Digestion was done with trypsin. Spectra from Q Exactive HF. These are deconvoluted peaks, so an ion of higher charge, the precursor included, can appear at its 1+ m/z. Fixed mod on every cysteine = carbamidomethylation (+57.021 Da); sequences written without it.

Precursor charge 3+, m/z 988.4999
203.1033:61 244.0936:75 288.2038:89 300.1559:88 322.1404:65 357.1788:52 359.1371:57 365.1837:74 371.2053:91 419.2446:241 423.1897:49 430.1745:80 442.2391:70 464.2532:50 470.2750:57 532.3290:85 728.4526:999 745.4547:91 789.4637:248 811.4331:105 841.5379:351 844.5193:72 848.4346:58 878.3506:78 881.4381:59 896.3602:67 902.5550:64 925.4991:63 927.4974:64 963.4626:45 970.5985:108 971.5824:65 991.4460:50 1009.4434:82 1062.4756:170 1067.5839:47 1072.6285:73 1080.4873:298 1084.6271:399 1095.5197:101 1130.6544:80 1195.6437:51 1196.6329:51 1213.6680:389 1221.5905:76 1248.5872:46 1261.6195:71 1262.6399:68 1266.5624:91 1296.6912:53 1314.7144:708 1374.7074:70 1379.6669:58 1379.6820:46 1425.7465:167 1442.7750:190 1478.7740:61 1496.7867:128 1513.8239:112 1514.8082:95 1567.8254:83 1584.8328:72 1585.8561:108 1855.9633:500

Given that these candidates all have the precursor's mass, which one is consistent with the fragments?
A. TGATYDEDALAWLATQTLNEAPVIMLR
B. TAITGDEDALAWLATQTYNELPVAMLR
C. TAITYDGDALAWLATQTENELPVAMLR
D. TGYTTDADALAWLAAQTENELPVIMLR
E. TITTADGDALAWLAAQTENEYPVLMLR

D. Matched b and y ion counts: 4 for A, 2 for B, 2 for C, 18 for D and 4 for E.

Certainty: firm, 99%
Fragment matches: {"728.4526": "y6", "1314.7144": "y11", "1084.6271": "y9", "1213.6680": "y10", "841.5379": "y7", "1080.4873": "b11", "419.2446": "y3", "1442.7750": "y12", "1062.4756": "b11-H2O", "1425.7465": "y12-NH3", "1496.7867": "y13-NH3", "1513.8239": "y13", "1266.5624": "b12", "288.2038": "y2", "300.1559": "DAL internal", "532.3290": "y4", "1567.8254": "y14-NH3", "1009.4434": "b10", "878.3506": "b9-H2O", "244.0936": "EN internal", "1584.8328": "y14", "1262.6399": "y23-NH3 2+", "896.3602": "b9", "322.1404": "b3", "203.1033": "TT internal", "1379.6669": "b13", "1296.6912": "y11-H2O", "357.1788": "NEL internal", "1196.6329": "y10-NH3", "1195.6437": "y10-H2O", "991.4460": "b10-H2O", "423.1897": "b4", "1067.5839": "y9-NH3"}